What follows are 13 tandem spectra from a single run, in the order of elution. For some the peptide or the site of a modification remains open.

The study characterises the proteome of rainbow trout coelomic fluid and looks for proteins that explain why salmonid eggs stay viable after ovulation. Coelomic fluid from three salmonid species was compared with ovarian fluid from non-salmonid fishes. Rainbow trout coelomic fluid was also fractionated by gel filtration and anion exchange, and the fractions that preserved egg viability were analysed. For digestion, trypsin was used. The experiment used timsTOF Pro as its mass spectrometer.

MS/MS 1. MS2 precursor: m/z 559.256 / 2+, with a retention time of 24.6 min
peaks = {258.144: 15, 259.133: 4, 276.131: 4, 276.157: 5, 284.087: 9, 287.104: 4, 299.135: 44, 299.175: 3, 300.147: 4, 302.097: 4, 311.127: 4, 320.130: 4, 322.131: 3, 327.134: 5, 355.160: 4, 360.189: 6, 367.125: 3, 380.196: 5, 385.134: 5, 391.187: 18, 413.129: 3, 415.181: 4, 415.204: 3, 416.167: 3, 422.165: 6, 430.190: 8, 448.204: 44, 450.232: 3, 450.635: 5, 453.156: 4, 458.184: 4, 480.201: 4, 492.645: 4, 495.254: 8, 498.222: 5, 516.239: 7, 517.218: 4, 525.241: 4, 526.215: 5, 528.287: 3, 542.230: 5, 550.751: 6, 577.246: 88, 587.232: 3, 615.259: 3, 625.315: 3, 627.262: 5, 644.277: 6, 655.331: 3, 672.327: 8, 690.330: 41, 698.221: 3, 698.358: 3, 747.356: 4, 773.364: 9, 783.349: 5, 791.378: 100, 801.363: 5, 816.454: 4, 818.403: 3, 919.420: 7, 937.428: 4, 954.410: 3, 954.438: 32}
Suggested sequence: YYTLEGDEK
Match confidence: very high, 99%
Calculated monoisotopic mass: 1116.4975 Da
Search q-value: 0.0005
Residues whose order the peaks leave open: E8-K9
Fragment assignments: 258.144: y2-H2O | 276.157: y2 | 284.087: internal EGD-H2O | 299.135: a2 | 302.097: internal EGD | 327.134: b2 | 391.187: y3 | 415.181: internal LEGD | 430.190: y4-H2O | 448.204: y4 | 577.246: y5 | 690.330: y6 | 773.364: y7-H2O | 791.378: y7 | 954.438: y8

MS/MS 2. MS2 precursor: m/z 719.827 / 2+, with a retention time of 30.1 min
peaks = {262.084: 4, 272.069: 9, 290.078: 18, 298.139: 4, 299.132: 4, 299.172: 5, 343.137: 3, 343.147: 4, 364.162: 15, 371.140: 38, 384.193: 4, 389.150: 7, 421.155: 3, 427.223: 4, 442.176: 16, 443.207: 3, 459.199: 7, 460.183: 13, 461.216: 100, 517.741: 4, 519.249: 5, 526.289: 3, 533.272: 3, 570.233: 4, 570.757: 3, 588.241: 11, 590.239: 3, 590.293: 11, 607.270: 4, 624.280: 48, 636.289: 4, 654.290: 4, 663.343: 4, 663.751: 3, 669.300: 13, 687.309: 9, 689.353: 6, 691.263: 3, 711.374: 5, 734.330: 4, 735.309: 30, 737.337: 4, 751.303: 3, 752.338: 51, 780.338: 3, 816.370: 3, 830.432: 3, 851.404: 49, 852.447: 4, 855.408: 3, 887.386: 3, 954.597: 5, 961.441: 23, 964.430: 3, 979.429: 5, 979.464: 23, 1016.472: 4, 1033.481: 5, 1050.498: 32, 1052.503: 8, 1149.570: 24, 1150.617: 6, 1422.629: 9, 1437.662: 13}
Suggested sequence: EC[Carbamidomethyl]VAQVQYPC[Carbamidomethyl]GK
Match confidence: very high, 99%
Calculated monoisotopic mass: 1437.6381 Da
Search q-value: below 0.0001
Residues whose order the peaks leave open: E1-C2, C10-K12
Fragment assignments: 262.084: a2 | 272.069: b2-H2O | 290.078: b2 | 299.172: internal VAQ | 364.162: y3 | 371.140: b3-H2O | 389.150: b3 | 421.155: internal YPC[Carbamidomethyl] | 442.176: b4-H2O | 443.207: y4-H2O | 459.199: internal C[Carbamidomethyl]VAQ | 460.183: b4 | 461.216: y4 | 570.233: b5-H2O | 588.241: b5 | 624.280: y5 | 669.300: b6-H2O | 687.309: b6 | 735.309: y6-NH3 | 752.338: y6 | 851.404: y7 | 979.464: y8 | 1033.481: y9-NH3 | 1050.498: y9 | 1149.570: y10

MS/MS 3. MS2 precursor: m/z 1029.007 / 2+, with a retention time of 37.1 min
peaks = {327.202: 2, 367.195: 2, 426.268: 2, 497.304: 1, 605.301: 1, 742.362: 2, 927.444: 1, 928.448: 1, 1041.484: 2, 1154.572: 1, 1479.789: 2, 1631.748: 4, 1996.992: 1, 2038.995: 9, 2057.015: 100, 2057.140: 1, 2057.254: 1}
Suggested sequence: AAALVAQDYLNGQHTHGYK
Match confidence: high, 90%
Calculated monoisotopic mass: 2056.0126 Da
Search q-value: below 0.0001
Residues whose order the peaks leave open: A1-L4, Q7-Y9, G12-Q13, T15-H16, G17-K19
Fragment assignments: 327.202: b4 | 367.195: y3 | 426.268: b5 | 497.304: b6 | 605.301: y5 | 742.362: y6 | 927.444: y8 | 928.448: y8 isotope | 1041.484: y9 | 1154.572: y10 | 1631.748: y14 | 2057.015: p

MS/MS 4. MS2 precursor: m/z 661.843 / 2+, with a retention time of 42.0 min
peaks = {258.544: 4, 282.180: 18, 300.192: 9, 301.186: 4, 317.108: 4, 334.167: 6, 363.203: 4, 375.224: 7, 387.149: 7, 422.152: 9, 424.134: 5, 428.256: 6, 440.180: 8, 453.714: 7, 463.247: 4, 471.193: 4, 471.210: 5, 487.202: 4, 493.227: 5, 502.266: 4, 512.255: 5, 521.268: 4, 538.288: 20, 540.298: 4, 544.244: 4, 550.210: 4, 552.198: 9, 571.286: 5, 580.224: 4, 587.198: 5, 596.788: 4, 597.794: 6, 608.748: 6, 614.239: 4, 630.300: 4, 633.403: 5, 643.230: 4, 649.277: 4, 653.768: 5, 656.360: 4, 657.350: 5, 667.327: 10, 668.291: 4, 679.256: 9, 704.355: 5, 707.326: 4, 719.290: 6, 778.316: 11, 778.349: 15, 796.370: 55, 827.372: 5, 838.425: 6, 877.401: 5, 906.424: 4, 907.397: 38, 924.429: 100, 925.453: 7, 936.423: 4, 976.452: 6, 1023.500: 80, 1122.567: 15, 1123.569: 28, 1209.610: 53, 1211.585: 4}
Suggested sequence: ISVVQEEYEVK
Match confidence: very high, 99%
Calculated monoisotopic mass: 1321.6765 Da
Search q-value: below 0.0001
Residues whose order the peaks leave open: E9-K11
Fragment assignments: 282.180: b3-H2O | 300.192: b3 | 334.167: y5++ | 375.224: y3 | 387.149: internal QEE | 453.714: y7-H2O++ | 512.255: y8++ | 538.288: y4 | 550.210: internal QEEY | 596.788: y10-NH3++ | 656.360: b6 | 667.327: y5 | 796.370: y6 | 906.424: y7-H2O | 907.397: y7-NH3 | 924.429: y7 | 1023.500: y8 | 1122.567: y9 | 1209.610: y10

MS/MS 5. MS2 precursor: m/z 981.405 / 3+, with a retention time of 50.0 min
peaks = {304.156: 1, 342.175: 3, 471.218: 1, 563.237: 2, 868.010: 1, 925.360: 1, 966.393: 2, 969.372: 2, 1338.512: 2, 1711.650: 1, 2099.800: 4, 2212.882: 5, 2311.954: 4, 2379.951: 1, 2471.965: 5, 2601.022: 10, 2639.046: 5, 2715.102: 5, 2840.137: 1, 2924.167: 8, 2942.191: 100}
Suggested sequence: NNIEC[Carbamidomethyl]VLYSHVC[Carbamidomethyl]DGEADC[Carbamidomethyl]KDGSDER
Match confidence: high, 90%
Calculated monoisotopic mass: 2941.1913 Da
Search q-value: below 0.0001
Residues whose order the peaks leave open: N1-I3, Y8-S9, H10-D13, G14-D17, C18-D20, G21-D23, E24-R25
Fragment assignments: 304.156: y2 | 342.175: b3 | 471.218: b4 | 563.237: y5 | 925.360: y16++ | 966.393: y8 | 1338.512: y12 | 2099.800: y18 | 2212.882: y19 | 2311.954: y20 | 2379.951: b20 | 2471.965: y21 | 2601.022: y22 | 2639.046: b23 | 2942.191: p

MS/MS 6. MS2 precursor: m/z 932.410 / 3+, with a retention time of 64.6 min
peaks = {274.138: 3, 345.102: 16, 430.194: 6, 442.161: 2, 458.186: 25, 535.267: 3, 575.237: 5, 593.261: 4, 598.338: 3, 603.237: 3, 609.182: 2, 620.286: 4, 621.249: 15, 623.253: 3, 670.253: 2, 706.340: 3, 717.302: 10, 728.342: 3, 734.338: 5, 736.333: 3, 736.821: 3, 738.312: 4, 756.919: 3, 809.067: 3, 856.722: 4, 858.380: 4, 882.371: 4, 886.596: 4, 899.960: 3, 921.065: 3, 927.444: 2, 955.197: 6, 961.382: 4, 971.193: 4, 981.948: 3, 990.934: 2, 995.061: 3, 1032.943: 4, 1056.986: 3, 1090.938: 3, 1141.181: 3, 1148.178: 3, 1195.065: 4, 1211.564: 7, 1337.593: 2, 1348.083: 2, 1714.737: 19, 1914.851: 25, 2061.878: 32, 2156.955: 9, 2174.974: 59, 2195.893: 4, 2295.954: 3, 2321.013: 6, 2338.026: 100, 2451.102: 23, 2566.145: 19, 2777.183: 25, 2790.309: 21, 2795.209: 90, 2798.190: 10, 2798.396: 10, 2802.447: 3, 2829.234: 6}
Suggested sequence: NDDIYLM[Oxidation]SLNQDC[Carbamidomethyl]QNNGWSHIGGK
Match confidence: high, 90%
Calculated monoisotopic mass: 2794.2075 Da
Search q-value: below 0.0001
Residues whose order the peaks leave open: N1-D2, S8-L9, N10-Q11, D12-Q14, N15-W18, S19-K24
Fragment assignments: 345.102: b3 | 430.194: a4 | 458.186: b4 | 535.267: y10++ | 593.261: a5 | 598.338: y6 | 603.237: b5-H2O | 621.249: b5 | 706.340: a6 | 717.302: b6-NH3 | 734.338: b6 | 736.821: y13++ | 1714.737: y15 | 1914.851: y17 | 2061.878: y18 | 2156.955: y19-H2O | 2174.974: y19 | 2321.013: y20-NH3 | 2338.026: y20 | 2451.102: y21 | 2566.145: y22 | 2795.209: p

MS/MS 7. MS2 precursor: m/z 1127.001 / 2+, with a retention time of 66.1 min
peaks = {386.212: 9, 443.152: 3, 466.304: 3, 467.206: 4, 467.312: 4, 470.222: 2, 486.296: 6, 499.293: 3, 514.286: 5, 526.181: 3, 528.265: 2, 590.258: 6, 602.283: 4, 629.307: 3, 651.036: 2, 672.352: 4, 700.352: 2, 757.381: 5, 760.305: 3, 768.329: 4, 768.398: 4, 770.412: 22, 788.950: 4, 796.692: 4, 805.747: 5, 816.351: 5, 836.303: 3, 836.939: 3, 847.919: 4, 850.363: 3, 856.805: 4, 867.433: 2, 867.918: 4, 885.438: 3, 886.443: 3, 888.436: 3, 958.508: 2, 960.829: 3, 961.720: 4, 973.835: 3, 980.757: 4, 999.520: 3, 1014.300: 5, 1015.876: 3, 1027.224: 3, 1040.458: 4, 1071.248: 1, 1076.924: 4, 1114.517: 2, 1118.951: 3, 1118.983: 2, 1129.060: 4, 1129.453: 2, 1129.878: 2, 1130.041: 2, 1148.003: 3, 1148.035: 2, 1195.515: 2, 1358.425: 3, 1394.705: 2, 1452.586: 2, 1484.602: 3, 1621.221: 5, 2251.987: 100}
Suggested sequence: LTDAIDATC[Carbamidomethyl]EDYDPSSINPR
Match confidence: high, 90%
Calculated monoisotopic mass: 2251.9903 Da
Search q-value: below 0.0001
Residues whose order the peaks leave open: L1-I5, C9-Y12, P14-S16, N18-R20
Fragment assignments: 386.212: y3 | 499.293: y4 | 514.286: b5 | 629.307: b6 | 672.352: a7 | 700.352: b7 | 768.329: y13-H2O++ | 770.412: y7 | 867.433: y8-H2O | 885.438: y8 | 886.443: y8 isotope | 1452.586: y12

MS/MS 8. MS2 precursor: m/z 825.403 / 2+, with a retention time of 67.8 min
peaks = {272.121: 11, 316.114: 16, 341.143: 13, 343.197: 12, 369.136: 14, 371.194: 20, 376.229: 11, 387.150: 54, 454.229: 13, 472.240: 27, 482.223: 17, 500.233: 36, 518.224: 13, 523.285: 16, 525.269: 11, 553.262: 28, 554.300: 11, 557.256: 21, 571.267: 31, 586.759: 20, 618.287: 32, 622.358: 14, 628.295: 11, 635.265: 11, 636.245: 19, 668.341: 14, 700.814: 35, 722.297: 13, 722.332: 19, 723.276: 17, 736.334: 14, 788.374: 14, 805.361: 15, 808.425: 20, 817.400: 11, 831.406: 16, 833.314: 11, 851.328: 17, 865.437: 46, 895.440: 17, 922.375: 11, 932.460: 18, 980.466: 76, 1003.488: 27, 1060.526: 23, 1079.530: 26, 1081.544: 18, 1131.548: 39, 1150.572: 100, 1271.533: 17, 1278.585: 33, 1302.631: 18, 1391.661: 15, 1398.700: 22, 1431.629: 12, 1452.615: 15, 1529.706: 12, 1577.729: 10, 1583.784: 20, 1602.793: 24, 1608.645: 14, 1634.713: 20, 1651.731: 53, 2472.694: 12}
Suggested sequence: EADAIAVDGGEVFTAGK
Match confidence: very high, 99%
Calculated monoisotopic mass: 1648.7944 Da
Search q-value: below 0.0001
Residues whose order the peaks leave open: E1-D3, G10-E11, F13-K17
Fragment assignments: 272.121: internal VDG | 316.114: b3 | 369.136: b4-H2O | 371.194: internal ADAI | 387.150: b4 | 472.240: a5 | 482.223: b5-H2O | 500.233: b5 | 523.285: y5 | 553.262: b6-H2O | 571.267: b6 | 622.358: y6 | 808.425: y8 | 865.437: y9 | 980.466: y10 | 1079.530: y11 | 1150.572: y12

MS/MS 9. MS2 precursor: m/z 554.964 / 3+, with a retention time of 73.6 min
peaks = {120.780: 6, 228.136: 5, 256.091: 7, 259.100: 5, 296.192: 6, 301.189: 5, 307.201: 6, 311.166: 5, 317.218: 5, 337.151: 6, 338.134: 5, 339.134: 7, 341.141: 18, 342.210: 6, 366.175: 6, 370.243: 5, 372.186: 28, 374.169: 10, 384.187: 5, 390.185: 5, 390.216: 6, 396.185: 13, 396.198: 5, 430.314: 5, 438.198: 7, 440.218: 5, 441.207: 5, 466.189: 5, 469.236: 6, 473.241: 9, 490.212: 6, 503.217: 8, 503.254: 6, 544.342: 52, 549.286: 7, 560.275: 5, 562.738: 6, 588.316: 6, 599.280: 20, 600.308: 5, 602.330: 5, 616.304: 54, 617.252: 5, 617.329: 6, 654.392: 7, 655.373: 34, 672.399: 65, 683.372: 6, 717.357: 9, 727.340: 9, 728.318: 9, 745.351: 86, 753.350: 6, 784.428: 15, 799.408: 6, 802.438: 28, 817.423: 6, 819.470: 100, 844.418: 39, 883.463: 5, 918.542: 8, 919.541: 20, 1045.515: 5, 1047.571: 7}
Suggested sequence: KNEPFEVFQNLGLK
Match confidence: very high, 99%
Calculated monoisotopic mass: 1661.8777 Da
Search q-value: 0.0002
Residues whose order the peaks leave open: K1-E3, N10-L11, G12-K14
Fragment assignments: 317.218: y3 | 341.141: internal NEP | 372.186: b3 | 374.169: internal EPF | 469.236: b4 | 473.241: internal PFEV | 544.342: y5 | 549.286: p-NH3+++ | 560.275: b9++ | 588.316: a5 | 599.280: b5-NH3 | 616.304: b5 | 655.373: y6-NH3 | 672.399: y6 | 717.357: a6 | 727.340: b6-H2O | 728.318: b6-NH3 | 745.351: b6 | 802.438: y7-NH3 | 819.470: y7 | 844.418: b7 | 918.542: y8 | 1047.571: y9

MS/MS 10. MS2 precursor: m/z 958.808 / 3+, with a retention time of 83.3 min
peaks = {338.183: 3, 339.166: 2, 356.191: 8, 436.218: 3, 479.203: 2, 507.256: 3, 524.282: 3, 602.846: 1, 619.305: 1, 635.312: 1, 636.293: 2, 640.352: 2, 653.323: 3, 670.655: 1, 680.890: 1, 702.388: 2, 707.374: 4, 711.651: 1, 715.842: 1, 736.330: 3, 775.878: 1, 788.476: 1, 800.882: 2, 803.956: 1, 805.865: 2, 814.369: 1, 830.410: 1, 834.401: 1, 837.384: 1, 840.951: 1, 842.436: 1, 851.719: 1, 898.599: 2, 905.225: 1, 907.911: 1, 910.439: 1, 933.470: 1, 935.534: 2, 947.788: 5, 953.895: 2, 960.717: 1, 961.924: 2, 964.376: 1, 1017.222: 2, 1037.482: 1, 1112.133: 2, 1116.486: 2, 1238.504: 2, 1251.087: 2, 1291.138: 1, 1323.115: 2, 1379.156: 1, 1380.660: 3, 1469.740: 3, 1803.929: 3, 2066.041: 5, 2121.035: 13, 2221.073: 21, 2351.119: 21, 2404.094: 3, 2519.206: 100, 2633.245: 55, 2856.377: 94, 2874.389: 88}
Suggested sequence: QLNPAETGEMVEGDRLEWLYGPLEK
Match confidence: high, 90%
Calculated monoisotopic mass: 2873.3906 Da
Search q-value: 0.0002
Residues whose order the peaks leave open: Q1-L2, P4-A5, G8-M10, V11-D14, L16-K25
Fragment assignments: 338.183: b3-H2O | 339.166: b3-NH3 | 356.191: b3 | 436.218: b4-NH3 | 507.256: b5-NH3 | 524.282: b5 | 635.312: b6-H2O | 636.293: b6-NH3 | 653.323: b6 | 702.388: y11++ | 805.865: b15-NH3++ | 814.369: b15++ | 1251.087: y22-H2O++ | 1803.929: y15 | 2121.035: y18 | 2351.119: y20 | 2519.206: y22 | 2633.245: y23 | 2874.389: p

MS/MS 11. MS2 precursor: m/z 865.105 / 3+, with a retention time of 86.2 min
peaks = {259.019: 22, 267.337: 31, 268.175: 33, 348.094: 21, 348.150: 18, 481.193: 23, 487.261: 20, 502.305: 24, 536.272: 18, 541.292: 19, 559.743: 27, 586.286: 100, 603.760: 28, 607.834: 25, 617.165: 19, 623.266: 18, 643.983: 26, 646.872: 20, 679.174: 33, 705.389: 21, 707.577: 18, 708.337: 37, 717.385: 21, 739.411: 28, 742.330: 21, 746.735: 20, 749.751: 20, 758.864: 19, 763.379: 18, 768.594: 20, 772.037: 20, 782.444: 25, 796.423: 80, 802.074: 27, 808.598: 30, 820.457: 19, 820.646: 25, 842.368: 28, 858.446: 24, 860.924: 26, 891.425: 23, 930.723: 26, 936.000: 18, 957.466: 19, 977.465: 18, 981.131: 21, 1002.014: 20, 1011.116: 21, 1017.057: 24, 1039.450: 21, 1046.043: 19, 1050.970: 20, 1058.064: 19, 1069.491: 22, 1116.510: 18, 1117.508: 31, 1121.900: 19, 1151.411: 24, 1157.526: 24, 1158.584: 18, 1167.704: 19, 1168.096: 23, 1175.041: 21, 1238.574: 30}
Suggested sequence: NFPVALPVQNLVGQC[Carbamidomethyl]C[Carbamidomethyl]PLPADQR
Match confidence: low, 60%
Lower-ranked matches: anything else - low, 40%
Fragment assignments: 586.286: y5 | 739.411: b7 | 796.423: y7 | 820.457: b8-H2O | 1116.510: y9

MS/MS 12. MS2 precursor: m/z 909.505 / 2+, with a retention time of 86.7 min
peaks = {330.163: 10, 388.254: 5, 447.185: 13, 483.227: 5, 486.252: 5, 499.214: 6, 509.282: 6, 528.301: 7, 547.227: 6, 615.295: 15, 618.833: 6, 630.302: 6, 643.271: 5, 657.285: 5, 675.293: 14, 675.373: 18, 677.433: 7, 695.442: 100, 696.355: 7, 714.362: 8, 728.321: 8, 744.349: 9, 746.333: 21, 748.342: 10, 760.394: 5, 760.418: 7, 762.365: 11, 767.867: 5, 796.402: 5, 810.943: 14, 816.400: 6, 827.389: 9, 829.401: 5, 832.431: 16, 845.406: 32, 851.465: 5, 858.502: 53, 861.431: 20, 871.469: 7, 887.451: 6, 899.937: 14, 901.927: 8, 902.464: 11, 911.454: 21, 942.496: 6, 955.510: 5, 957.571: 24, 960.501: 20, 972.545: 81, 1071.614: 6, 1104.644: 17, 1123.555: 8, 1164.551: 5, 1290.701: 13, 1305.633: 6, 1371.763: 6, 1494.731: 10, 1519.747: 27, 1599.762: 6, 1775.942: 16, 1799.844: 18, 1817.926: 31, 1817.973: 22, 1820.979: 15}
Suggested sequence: VVTLDGEFVYPPLAGLK
Match confidence: high, 90%
Calculated monoisotopic mass: 1816.9975 Da
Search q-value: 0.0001
Residues whose order the peaks leave open: V1-D5, G6-E7, P11-L13, A14-K17
Fragment assignments: 330.163: internal TLD | 388.254: y4 | 528.301: b5 | 695.442: y7 | 696.355: b7-H2O | 714.362: b7 | 858.502: y8 | 861.431: b8 | 942.496: b9-H2O | 957.571: y9 | 960.501: b9 | 1104.644: y10 | 1123.555: b10 | 1290.701: y12

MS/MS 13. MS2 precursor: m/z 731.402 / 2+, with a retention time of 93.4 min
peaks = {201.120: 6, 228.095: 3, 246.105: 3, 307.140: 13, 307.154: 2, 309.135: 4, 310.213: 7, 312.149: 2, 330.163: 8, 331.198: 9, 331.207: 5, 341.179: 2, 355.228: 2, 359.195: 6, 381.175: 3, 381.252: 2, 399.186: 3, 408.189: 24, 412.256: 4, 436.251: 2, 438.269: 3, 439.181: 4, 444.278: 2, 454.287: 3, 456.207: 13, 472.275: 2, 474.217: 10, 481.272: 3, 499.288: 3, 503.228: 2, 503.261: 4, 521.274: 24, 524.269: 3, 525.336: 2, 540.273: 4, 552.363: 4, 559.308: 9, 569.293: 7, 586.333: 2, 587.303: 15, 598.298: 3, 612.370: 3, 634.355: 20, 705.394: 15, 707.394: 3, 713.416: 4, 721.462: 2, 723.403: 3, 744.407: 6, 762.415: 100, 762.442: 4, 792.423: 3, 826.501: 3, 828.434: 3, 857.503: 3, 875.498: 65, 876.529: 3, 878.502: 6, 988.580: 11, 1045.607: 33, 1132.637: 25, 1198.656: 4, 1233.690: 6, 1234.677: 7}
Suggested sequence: DITSGLIGALLTC[Carbamidomethyl]K
Match confidence: very high, 99%
Calculated monoisotopic mass: 1460.7909 Da
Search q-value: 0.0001
Residues whose order the peaks leave open: D1-I2, C13-K14
Fragment assignments: 201.120: a2 | 228.095: internal TSG-H2O | 246.105: internal TSG | 307.140: y2 | 330.163: b3 | 399.186: b4-H2O | 408.189: y3 | 456.207: b5-H2O | 474.217: b5 | 503.261: y4-H2O | 521.274: y4 | 559.308: a6 | 569.293: b6-H2O | 587.303: b6 | 634.355: y5 | 705.394: y6 | 744.407: y7-H2O | 762.415: y7 | 828.434: b9 | 875.498: y8 | 988.580: y9 | 1045.607: y10 | 1132.637: y11 | 1233.690: y12